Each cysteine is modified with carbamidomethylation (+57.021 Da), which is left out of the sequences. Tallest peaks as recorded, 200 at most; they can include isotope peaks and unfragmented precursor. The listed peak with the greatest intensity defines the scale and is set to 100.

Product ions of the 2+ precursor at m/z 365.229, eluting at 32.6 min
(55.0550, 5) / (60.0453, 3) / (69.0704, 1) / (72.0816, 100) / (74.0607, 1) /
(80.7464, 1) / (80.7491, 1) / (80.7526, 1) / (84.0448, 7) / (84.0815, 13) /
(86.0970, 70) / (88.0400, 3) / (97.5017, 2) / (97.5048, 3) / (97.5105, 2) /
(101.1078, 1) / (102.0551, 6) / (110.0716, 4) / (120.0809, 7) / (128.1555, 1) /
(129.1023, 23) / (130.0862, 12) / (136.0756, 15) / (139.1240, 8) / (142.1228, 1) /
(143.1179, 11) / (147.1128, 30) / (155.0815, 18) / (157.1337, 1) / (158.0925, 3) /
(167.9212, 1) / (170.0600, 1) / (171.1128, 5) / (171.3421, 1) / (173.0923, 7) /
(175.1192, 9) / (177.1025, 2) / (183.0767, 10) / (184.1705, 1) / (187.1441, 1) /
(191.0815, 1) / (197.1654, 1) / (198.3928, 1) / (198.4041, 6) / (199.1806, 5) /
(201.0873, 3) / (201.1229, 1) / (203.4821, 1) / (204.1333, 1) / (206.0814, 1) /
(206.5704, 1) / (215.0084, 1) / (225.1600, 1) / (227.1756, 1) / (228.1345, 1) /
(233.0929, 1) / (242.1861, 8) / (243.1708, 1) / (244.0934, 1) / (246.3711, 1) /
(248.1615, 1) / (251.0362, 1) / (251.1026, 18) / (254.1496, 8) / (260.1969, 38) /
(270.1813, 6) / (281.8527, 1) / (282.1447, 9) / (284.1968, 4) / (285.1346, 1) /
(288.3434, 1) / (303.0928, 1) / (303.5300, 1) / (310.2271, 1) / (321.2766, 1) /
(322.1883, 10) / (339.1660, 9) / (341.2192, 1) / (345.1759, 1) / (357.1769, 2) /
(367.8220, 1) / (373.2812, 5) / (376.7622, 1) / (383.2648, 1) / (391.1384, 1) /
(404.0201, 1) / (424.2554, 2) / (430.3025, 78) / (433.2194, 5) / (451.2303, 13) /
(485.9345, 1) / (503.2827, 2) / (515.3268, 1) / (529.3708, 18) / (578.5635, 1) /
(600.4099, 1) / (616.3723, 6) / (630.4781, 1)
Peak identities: imm. V 72.0816, imm. E-H2O 84.0448, imm. K-NH3 84.0815, imm. L/I 86.0970, imm. K 101.1078, a1 102.0551, y1-H2O 129.1023, y1-NH3 130.0862, internal AV-CO 143.1179, y1 147.1128, internal AV 171.1128, a2 173.0923, b2-H2O 183.0767, internal IL-CO 199.1806, b2 201.0873, internal IL 227.1756, internal AVG 228.1345, y2-H2O 242.1861, y2-NH3 243.1708, y2 260.1969, internal VGI 270.1813, b3-H2O 282.1447, internal GIL 284.1968, b4-H2O 339.1660, internal AVGI 341.2192, b4 357.1769, y3 373.2812, internal VGIL 383.2648, y4 430.3025, y5 529.3708, y6 600.4099
Shortlist: {"EAVGILK": 0.99}
Modifications: none | Calculated mass: 728.4432 Da | Bonds covered: 6 of 6 | Residues the ladder does not order: none

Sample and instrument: Organism: Schistosoma mansoni. Proteolysis was carried out with trypsin.